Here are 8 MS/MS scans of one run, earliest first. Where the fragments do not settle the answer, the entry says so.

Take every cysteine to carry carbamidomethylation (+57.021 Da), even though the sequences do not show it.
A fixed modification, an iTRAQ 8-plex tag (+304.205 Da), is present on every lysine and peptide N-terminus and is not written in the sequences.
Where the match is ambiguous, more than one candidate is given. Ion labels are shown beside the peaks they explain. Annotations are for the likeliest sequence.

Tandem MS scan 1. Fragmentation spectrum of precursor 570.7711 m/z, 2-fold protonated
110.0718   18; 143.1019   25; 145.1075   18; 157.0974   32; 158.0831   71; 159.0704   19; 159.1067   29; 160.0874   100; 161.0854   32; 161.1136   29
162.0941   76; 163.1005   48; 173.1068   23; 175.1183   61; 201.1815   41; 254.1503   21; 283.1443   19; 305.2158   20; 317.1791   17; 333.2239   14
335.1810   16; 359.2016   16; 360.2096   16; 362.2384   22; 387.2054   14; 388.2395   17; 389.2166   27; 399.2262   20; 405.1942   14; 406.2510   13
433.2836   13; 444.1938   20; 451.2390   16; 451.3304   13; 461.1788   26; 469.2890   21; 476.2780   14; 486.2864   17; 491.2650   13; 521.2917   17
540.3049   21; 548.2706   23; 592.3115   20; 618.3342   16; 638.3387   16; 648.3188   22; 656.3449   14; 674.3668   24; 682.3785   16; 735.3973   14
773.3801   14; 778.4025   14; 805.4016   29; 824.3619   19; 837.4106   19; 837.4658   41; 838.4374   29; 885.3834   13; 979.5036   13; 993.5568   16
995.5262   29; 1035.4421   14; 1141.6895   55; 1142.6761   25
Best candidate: unidentified

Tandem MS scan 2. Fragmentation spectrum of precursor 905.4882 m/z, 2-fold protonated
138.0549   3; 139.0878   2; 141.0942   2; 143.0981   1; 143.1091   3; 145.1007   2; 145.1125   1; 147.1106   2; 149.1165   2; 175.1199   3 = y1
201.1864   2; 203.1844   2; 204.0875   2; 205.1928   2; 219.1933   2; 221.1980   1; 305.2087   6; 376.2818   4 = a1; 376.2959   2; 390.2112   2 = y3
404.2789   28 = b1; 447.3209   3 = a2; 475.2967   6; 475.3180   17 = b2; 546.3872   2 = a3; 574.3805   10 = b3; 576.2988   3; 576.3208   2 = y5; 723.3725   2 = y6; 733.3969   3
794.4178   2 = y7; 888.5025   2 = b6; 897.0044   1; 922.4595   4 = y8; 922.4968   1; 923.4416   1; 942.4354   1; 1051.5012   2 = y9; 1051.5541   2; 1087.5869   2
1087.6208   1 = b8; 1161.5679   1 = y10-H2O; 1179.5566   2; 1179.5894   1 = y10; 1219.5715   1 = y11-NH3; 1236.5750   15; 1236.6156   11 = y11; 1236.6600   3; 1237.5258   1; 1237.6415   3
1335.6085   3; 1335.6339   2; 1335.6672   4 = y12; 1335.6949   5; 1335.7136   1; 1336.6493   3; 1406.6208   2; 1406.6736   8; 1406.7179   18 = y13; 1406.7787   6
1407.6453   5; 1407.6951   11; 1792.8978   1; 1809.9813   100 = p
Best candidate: VAVGQEQAFSVNTR
ID confidence: 0.99
Modified residues: only the fixed ones
Taxon: Felis catus

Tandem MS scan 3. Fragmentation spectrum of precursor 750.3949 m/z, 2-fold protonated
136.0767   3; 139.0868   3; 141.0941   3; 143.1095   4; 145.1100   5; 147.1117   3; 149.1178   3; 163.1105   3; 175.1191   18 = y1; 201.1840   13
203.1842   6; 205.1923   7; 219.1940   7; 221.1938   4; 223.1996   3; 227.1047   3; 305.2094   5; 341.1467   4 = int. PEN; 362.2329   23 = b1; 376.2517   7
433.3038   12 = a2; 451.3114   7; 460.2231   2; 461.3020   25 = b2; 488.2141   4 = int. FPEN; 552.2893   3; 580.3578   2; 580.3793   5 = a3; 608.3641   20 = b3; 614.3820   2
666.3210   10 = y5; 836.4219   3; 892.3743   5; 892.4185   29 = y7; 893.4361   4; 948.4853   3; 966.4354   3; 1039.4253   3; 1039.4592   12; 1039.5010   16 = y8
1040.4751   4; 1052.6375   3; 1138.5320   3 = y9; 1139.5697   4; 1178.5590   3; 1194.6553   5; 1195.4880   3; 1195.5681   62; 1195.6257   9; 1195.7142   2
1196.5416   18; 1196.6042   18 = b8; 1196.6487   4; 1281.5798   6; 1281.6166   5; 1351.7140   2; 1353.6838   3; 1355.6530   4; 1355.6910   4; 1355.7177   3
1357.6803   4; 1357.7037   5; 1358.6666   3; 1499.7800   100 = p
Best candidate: GVFPENFTER
ID confidence: 0.90
Modified residues: only the fixed ones
Taxon: Felis catus

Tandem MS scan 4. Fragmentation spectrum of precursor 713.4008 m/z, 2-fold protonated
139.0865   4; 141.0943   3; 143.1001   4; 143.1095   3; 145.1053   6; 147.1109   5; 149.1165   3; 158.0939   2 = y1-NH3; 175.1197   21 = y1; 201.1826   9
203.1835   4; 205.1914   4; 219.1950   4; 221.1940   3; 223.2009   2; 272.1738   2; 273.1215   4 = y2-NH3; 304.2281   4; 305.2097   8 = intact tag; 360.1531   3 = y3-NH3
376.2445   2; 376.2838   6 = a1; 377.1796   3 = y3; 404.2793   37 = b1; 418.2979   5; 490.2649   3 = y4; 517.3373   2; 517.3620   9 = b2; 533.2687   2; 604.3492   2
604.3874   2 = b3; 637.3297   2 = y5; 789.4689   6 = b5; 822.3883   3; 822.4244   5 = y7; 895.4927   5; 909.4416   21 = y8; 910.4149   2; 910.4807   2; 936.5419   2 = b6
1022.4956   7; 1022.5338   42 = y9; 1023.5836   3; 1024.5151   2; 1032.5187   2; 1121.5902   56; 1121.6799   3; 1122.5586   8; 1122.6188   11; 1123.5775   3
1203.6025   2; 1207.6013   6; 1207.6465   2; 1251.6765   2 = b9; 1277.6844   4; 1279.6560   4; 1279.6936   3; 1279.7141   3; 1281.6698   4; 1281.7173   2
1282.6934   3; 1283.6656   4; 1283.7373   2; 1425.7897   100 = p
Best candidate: VISGQFLSDR
ID confidence: 0.99
Modified residues: only the fixed ones
Taxon: Felis catus

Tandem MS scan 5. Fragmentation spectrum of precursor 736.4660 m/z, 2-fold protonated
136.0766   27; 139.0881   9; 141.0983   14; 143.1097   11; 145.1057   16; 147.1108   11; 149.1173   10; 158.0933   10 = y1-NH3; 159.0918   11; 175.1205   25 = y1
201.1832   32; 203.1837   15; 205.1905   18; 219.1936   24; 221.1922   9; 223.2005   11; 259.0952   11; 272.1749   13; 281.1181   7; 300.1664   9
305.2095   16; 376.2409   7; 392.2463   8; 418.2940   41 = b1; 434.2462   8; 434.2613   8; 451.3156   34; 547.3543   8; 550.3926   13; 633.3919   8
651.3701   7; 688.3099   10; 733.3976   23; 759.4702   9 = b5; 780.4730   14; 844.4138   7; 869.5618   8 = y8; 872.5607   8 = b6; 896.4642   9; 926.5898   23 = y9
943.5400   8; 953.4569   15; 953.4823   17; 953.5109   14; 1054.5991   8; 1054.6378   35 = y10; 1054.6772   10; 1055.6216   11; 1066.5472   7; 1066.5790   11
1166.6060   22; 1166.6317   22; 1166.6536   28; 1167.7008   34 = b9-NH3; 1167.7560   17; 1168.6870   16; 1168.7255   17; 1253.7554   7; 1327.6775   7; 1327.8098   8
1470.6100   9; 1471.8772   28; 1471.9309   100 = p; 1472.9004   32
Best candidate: LQGGVLLAQIR
ID confidence: 0.99
Modified residues: only the fixed ones
Taxon: Felis catus

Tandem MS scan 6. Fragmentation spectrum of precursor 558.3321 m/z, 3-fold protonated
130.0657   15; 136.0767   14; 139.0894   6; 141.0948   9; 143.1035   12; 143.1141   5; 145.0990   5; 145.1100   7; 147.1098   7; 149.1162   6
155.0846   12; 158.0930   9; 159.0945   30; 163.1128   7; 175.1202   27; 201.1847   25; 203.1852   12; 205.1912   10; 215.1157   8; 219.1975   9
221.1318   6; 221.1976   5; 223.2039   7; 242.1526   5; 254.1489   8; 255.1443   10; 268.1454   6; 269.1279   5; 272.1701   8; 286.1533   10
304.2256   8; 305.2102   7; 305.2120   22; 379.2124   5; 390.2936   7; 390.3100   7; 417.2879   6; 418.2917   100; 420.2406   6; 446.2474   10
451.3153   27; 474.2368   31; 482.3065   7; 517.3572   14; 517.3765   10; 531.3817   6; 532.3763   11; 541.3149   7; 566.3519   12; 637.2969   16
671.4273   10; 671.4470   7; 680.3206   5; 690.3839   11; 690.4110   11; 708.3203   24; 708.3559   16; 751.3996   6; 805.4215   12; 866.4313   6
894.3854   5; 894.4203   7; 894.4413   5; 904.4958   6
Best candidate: unidentified

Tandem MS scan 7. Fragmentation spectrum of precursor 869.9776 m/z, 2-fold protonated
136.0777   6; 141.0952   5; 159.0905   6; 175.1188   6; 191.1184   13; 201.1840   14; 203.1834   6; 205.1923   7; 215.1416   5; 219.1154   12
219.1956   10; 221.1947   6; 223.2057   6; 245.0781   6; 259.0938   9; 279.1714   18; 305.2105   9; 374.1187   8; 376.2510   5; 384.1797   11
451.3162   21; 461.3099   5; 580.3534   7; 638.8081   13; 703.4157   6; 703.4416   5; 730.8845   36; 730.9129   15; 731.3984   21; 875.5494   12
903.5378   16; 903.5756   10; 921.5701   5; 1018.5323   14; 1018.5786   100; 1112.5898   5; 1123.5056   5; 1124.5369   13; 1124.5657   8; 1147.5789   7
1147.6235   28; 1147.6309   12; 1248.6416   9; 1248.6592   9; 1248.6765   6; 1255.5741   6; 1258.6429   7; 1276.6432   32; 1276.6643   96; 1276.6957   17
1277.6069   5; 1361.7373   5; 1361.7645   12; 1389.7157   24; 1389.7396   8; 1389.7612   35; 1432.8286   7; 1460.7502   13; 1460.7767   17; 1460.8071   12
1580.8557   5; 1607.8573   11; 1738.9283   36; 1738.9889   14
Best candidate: no reliable match

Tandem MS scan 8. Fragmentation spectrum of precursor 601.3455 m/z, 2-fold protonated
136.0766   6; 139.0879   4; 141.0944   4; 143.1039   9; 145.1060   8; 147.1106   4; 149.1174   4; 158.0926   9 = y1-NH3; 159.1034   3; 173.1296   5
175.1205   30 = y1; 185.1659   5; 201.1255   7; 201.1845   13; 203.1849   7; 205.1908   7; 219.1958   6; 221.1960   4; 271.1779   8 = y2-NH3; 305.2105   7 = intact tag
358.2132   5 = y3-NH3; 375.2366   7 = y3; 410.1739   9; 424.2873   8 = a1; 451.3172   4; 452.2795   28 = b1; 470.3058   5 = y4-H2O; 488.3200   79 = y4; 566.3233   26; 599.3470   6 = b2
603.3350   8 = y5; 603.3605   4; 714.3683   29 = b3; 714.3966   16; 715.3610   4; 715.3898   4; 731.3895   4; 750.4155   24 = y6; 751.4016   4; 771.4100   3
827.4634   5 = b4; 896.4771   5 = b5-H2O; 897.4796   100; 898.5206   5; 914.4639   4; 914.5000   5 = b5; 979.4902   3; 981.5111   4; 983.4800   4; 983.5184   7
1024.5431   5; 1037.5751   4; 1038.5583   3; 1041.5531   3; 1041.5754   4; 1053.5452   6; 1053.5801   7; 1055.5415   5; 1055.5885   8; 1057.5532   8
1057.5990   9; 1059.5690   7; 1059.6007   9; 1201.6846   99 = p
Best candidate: FFDLSIR
ID confidence: 0.99
Modified residues: only the fixed ones
Taxon: Felis catus

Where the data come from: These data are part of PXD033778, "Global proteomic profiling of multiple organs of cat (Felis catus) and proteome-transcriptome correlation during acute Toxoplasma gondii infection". This sample is of Felis catus origin. Experimental condition: time: 7 days post-infection. Protein digestion was performed with trypsin. MS used: TripleTOF 5600.